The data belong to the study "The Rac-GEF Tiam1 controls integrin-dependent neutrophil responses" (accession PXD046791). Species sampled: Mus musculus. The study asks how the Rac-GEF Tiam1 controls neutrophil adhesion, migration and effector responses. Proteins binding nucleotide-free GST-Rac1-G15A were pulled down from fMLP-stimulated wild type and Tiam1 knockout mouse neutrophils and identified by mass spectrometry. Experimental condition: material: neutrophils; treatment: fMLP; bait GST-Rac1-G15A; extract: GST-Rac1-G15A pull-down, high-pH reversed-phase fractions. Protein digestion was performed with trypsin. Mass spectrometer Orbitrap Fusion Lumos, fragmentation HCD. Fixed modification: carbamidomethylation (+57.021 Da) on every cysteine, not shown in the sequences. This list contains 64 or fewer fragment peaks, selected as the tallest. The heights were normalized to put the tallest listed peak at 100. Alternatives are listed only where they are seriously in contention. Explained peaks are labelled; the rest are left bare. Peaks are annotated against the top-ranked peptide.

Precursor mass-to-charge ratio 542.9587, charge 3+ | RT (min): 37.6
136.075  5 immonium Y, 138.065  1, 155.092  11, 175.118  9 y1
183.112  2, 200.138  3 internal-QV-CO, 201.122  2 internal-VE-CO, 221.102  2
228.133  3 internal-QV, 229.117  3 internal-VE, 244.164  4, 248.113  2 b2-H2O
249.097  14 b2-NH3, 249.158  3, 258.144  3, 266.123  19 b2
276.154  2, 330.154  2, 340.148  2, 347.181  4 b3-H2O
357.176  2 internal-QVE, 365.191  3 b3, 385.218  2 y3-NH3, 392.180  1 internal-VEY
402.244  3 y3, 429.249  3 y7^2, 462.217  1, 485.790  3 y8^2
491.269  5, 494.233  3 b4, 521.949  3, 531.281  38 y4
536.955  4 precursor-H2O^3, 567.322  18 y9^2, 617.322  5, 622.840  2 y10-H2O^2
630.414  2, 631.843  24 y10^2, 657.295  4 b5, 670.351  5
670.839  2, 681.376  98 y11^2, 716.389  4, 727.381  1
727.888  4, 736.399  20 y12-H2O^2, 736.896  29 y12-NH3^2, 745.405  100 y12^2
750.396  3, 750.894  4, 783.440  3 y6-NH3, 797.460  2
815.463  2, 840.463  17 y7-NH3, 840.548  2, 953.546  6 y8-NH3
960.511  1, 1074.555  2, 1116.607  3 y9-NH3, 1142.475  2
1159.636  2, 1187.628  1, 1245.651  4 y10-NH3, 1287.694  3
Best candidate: HQVEYLGLRENIR (almost certain)
Theoretical neutral mass: 1625.8638 Da; Precursor mass error: -5.8 ppm; Explained intensity: 84%; Bonds covered: 9 of 12; From protein: Unconventional myosin-If (Myo1f, P70248); Residues: 603-615